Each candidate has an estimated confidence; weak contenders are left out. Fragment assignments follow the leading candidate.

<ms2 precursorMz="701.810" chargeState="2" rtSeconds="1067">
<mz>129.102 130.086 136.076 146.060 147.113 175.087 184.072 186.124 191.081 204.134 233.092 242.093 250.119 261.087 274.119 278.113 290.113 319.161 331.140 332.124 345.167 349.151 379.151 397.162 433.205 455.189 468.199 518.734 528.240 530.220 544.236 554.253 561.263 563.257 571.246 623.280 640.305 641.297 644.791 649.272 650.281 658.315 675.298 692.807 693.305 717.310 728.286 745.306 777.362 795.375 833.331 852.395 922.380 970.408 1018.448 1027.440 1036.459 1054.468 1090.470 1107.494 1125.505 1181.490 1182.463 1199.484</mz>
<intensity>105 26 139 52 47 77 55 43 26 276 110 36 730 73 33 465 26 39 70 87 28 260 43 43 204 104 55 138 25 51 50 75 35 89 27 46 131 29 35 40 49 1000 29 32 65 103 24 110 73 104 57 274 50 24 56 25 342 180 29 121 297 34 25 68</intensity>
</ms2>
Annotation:
129.102: y1-H2O
130.086: y1-NH3
136.076: imm. Y
147.113: y1
186.124: y2-H2O
204.134: y2
250.119: a2
261.087: b2-NH3
274.119: internal AW[Oxidation]
278.113: b2
319.161: y3
331.140: b3-H2O
332.124: b3-NH3
349.151: b3
397.162: internal W[Oxidation]GH
433.205: y5
455.189: internal PQGGD
468.199: internal AW[Oxidation]GH
518.734: y10-H2O²⁺
544.236: y6-NH3
554.253: y11-H2O²⁺
561.263: y6
563.257: y11²⁺
640.305: y7-H2O
644.791: y12²⁺
658.315: y7
692.807: precursor-H2O²⁺
717.310: a6
728.286: b6-NH3
745.306: b6
777.362: y8-H2O
795.375: y8
852.395: y9
970.408: b8
1027.440: b9
1036.459: y10-H2O
1054.468: y10
1107.494: y11-H2O
1125.505: y11
1182.463: b11-NH3
1199.484: b11
Ranked matches: {"NYAW[Oxidation]GHPQGGDGK": "high"}
PTMs: oxidation on W4; Explained intensity: 86%; Cleavages seen: 12 of 12; Protein: Carbohydrate binding module family 6 protein (Fjoh_3324, A5FEN6); Position in protein: 252-264; Species: Flavobacterium johnsoniae; Precursor neutral mass: 1401.605 Da

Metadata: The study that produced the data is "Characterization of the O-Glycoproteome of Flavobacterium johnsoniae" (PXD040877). Organism(s): Flavobacterium johnsoniae UW101. Experimental condition: strain: UW101; extract: SDS-PAGE gel bands, trypsin digest. The digest was prepared with trypsin. Instrument of acquisition: Orbitrap Fusion Lumos.